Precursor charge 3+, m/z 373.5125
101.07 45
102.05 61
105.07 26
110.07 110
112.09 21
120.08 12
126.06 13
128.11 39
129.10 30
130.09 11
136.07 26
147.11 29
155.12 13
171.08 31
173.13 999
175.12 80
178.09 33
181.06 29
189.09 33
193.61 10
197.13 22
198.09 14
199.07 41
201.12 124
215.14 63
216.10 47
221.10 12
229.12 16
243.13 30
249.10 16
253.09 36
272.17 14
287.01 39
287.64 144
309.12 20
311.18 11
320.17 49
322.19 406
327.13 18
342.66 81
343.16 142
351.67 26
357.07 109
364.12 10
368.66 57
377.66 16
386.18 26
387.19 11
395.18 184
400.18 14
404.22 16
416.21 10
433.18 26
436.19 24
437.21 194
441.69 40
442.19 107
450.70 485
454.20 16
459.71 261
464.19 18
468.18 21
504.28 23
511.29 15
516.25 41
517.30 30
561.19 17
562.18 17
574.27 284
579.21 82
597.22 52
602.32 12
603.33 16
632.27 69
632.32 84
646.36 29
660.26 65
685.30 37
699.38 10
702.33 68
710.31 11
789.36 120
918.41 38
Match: SLESQHDFR
Probability correct: 0.99
PTMs: none
Theoretical neutral mass: 1117.5152 Da
Precursor mass error: +0.4 ppm
Explained intensity: 73%
Bond coverage: 8 of 8
From protein: Anoctamin-6 (ANO6, Q4KMQ2)
Organism: Homo sapiens
Measured neutral mass: 1117.516 Da
Residues whose order the peaks leave open: none
Fragment ions: 101.07 = immonium Q; 102.05 = immonium E; 110.07 = immonium H; 112.09 = immonium R-NH3; 120.08 = immonium F; 173.13 = a2; 175.12 = y1; 198.09 = internal SQ-H2O; 201.12 = b2; 215.14 = internal LE-CO; 216.10 = internal SQ; 243.13 = internal LE; 253.09 = internal HD; 287.64 = y4 2+; 322.19 = y2; 342.66 = y5-H2O 2+; 343.16 = y5-NH3 2+; 351.67 = y5 2+; 386.18 = y6-H2O 2+; 395.18 = y6 2+; 437.21 = y3; 450.70 = y7-H2O 2+; 459.71 = y7 2+; 468.18 = internal SQHD; 516.25 = y8 2+; 574.27 = y4; 685.30 = y5-NH3; 702.33 = y5; 789.36 = y6; 918.41 = y7

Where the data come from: The material is from Homo sapiens. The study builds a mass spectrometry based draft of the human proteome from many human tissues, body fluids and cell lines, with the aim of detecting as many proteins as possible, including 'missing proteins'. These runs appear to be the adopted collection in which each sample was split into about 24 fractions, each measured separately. Which fragmentation method? HCD.